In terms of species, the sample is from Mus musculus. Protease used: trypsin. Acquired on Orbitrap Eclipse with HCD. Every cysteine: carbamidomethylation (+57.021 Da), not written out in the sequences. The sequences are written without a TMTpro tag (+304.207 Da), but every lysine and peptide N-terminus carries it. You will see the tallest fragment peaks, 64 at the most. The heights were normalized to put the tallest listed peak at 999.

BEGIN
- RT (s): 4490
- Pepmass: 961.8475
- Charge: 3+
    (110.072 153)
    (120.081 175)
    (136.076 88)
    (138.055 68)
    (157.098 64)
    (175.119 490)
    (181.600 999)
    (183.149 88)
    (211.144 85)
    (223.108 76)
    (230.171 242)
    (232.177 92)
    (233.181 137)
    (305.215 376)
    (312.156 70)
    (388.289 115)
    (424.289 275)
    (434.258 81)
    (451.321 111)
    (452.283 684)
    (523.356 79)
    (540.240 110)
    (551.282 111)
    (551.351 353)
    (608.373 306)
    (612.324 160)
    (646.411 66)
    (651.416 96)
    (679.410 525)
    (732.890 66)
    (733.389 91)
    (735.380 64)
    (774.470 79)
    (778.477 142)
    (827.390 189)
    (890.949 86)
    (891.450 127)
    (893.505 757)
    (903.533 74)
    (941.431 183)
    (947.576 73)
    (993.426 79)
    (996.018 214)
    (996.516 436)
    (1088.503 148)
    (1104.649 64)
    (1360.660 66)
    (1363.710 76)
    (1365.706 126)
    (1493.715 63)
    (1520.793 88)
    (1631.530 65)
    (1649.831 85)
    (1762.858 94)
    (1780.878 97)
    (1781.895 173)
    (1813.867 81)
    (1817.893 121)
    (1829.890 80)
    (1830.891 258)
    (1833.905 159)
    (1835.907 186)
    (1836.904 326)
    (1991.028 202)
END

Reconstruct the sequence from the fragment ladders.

For the precursor at m/z 961.8475 in charge state 3+, the neutral mass is 2882.521 Da.

y series from the C-terminal end, starting value H2O + H+ (19.018):
y1 175.119: +156.101 = R
y ion 540.240: +365.121 = an unresolved gap
y ion 827.390: +287.150 = tentatively M + R, order unknown
y ion 941.431: +114.041 = N
y ion 1088.503: +147.072 = F
y ion 1520.793: +432.290 = K(+304.21)
y ion 1649.831: +129.038 = E
y ion 1780.878: +131.047 = M
y ion 1991.028: +210.150 = tentatively L/I + P, order unknown
From the end of the y ladder to the whole peptide (MH+): 892.50 = an unresolved gap

b series, N-terminal end first, starting from the mass of a proton (1.007):
b1 452.283: +451.276 = F with the terminal +304.21
b2 551.351: +99.068 = V
b3 608.373: +57.022 = G
b4 679.410: +71.037 = A
b5 778.477: +99.067 = V
b6 893.505: +115.028 = D

Together the steps give FVGAVD[210.150 Da]MEKFN[287.150 Da][365.121 Da]R, with each open stretch written as its mass.

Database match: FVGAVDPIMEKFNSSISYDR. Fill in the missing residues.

- PI: calculated 210.137, observed 210.150
- SSI: calculated 287.148, observed 287.150
- SYD: calculated 365.122, observed 365.121
Calculated mass 2882.513 Da; observed 2882.521 Da.

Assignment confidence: 99%
Assigned peaks: 120.08 = immonium F; 136.08 = immonium Y; 157.10 = internal VG; 175.12 = y1; 183.15 = internal PI-28; 211.14 = internal PI; 305.22 = whole tag; 312.16 = internal VDP; 424.29 = a1; 452.28 = b1; 523.36 = a2; 540.24 = y4; 551.35 = b2; 608.37 = b3; 651.42 = a4; 679.41 = b4; 778.48 = b5; 827.39 = y7; 890.95 = y12^2; 891.45 = y12^2 M+1; 893.51 = b6; 903.53 = internal PIMEK; 941.43 = y8; 996.02 = y14^2; 996.52 = y14^2 M+1; 1088.50 = y9; 1520.79 = y10; 1649.83 = y11; 1762.86 = y12-18; 1780.88 = y12; 1781.90 = y12 M+1; 1991.03 = y14